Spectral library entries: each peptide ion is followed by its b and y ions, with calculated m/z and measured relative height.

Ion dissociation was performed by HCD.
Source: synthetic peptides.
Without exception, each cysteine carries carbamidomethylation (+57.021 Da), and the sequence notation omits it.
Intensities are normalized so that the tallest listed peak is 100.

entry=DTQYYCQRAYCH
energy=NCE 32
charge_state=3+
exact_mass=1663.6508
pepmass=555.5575
No.	m/z	Relative intensity	label
1	156.077	75	y1
2	217.082	19	b2
3	316.107	24	y2
4	345.140	7	b3
5	353.658	3	y5²⁺
6	417.687	6	y6²⁺
7	479.171	6	y3
8	497.703	45	y7²⁺
9	508.204	3	b4
10	550.208	8	y4
11	579.234	100	y8²⁺
12	660.766	94	y9²⁺
13	706.309	7	y5
14	724.795	15	y10²⁺
15	834.368	9	y6
16	994.398	25	y7
17	1157.462	17	y8
$$$$

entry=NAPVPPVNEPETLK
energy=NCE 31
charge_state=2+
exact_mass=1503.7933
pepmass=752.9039
No.	m/z	Relative intensity	label
1	147.113	2	y1
2	186.087	5	b2
3	260.197	1	y2
4	283.140	18	b3
5	361.245	1	y3
6	382.208	5	b4
7	479.261	1	b5
8	513.777	4	y9²⁺
9	562.303	100	y10²⁺
10	587.340	4	y5
11	611.838	1	y11²⁺
12	660.364	1	y12²⁺
13	675.382	1	b7
14	695.882	1	y13²⁺
15	716.383	1	y6
16	830.425	2	y7
17	929.494	1	y8
18	1026.547	4	y9
19	1123.599	28	y10
20	1222.668	1	y11
21	1319.721	2	y12
$$$$

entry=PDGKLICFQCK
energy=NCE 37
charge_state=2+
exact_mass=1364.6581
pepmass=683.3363
No.	m/z	Relative intensity	label
1	147.113	39	y1
2	213.087	56	b2
3	270.108	39	b3
4	307.143	100	y2
5	392.705	4	b7²⁺
6	398.203	43	b4
7	435.202	25	y3
8	511.287	39	b5
9	577.296	5	y9²⁺
10	582.270	35	y4
11	624.372	13	b6
12	742.301	71	y5
13	855.385	57	y6
14	968.469	47	y7
15	1096.564	4	y8
16	1153.586	11	y9
17	1268.613	5	y10
$$$$

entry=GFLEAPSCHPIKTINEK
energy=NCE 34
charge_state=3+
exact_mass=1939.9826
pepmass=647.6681
No.	m/z	Relative intensity	label
1	147.113	20	y1
2	205.097	53	b2
3	276.155	8	y2
4	318.181	22	b3
5	390.198	27	y3
6	447.224	5	b4
7	471.785	5	y8²⁺
8	503.282	10	y4
9	518.261	3	b5
10	540.314	4	y9²⁺
11	604.330	23	y5
12	615.314	2	b6
13	620.329	12	y10²⁺
14	663.845	13	y11²⁺
15	669.337	2	b12²⁺
16	712.372	100	y12²⁺
17	732.425	14	y6
18	747.890	56	y13²⁺
19	812.412	19	y14²⁺
20	845.509	5	y7
21	868.954	9	y15²⁺
22	897.946	3	b16²⁺
23	942.562	58	y8
24	1079.621	11	y9
25	1239.651	2	y10
26	1326.683	5	y11
27	1423.736	2	y12
$$$$

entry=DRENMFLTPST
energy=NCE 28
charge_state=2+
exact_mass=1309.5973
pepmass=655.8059
No.	m/z	Relative intensity	label
1	104.052	1	Imm-M
2	120.066	2	y1
3	207.098	6	y2
4	272.135	1	b2
5	304.150	100	y3
6	323.634	1	b5²⁺
7	397.169	2	b6²⁺
8	401.178	1	b3
9	405.198	17	y4
10	453.711	2	b7²⁺
11	504.234	7	b8²⁺
12	515.221	1	b4
13	518.282	1	y5
14	552.761	1	b9²⁺
15	596.277	1	b10²⁺
16	646.261	6	b5
17	665.350	1	y6
18	793.330	11	b6
19	906.414	26	b7
20	1007.461	86	b8
21	1191.546	1	b10
$$$$

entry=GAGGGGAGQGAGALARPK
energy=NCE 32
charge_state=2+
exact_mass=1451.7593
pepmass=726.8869
No.	m/z	Relative intensity	label
1	129.066	5	b2
2	186.087	4	b3
3	243.109	4	b4
4	244.166	22	y2
5	300.130	11	b5
6	357.152	11	b6
7	400.267	10	y3
8	428.189	11	b7
9	471.304	23	y4
10	485.210	4	b8
11	513.296	6	y11²⁺
12	548.815	4	y12²⁺
13	577.325	21	y13²⁺
14	584.388	21	y5
15	605.308	4	b16²⁺
16	605.836	20	y14²⁺
17	613.269	6	b9
18	634.347	17	y15²⁺
19	655.425	8	y6
20	662.858	48	y16²⁺
21	698.376	12	y17²⁺
22	712.446	50	y7
23	783.484	18	y8
24	840.505	100	y9
25	968.564	27	y10
26	1025.585	87	y11
27	1096.622	23	y12
28	1153.644	13	y13
29	1209.608	18	b16
30	1210.665	13	y14
$$$$

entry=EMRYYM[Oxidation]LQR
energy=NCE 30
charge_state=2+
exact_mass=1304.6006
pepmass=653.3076
No.	m/z	Relative intensity	label
1	175.119	100	y1
2	303.178	16	y2
3	416.262	19	y3
4	417.191	24	b3
5	445.680	6	b6²⁺
6	502.222	6	b7²⁺
7	563.297	7	y4
8	726.360	17	y5
9	743.318	8	b5
10	889.424	29	y6
11	890.354	23	b6
12	1003.438	20	b7
13	1131.496	31	b8
$$$$

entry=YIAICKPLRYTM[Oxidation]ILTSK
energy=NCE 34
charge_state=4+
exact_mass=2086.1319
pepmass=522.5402
No.	m/z	Relative intensity	label
1	147.113	26	y1
2	234.145	35	y2
3	277.155	29	b2
4	335.193	33	y3
5	348.192	11	b3
6	446.920	3	y11³⁺
7	448.277	12	y4
8	489.618	2	y12³⁺
9	542.962	40	y13³⁺
10	561.361	5	y5
11	564.808	2	y9²⁺
12	580.656	20	y14³⁺
13	604.335	85	y15³⁺
14	621.350	8	y10²⁺
15	642.030	17	y16³⁺
16	669.876	100	y11²⁺
17	690.379	3	b11²⁺
18	708.396	3	y6
19	733.924	34	y12²⁺
20	763.897	3	b12²⁺
21	809.444	2	y7
22	813.939	74	y13²⁺
23	870.481	11	y14²⁺
24	906.000	9	y15²⁺
25	972.507	2	y8
26	1338.745	3	y11
$$$$

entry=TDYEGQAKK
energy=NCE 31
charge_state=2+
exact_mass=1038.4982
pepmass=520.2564
No.	m/z	Relative intensity	label
1	147.113	8	y1
2	217.082	76	b2
3	275.208	7	y2
4	380.145	8	b3
5	412.219	61	y7²⁺
6	469.733	23	y8²⁺
7	531.325	68	y5
8	660.367	56	y6
9	823.431	100	y7
10	938.458	25	y8
$$$$

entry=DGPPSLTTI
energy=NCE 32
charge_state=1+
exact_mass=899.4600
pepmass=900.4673
No.	m/z	Relative intensity	label
1	132.102	1	y1
2	173.056	2	b2
3	233.150	6	y2
4	270.108	39	b3
5	334.197	2	y3
6	367.161	13	b4
7	447.281	1	y4
8	454.193	18	b5
9	567.277	27	b6
10	631.366	14	y6
11	668.325	13	b7
12	728.419	100	y7
13	769.373	4	b8
14	785.440	2	y8
$$$$

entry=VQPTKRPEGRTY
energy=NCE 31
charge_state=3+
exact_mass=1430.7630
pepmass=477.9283
No.	m/z	Relative intensity	label
1	182.081	1	y1
2	228.134	9	b2
3	283.129	1	y2
4	439.230	7	y3
5	439.728	1	y7²⁺
6	496.251	1	y4
7	503.775	1	y8²⁺
8	554.299	3	y9²⁺
9	602.825	100	y10²⁺
10	666.855	2	y11²⁺
11	722.347	1	y6
$$$$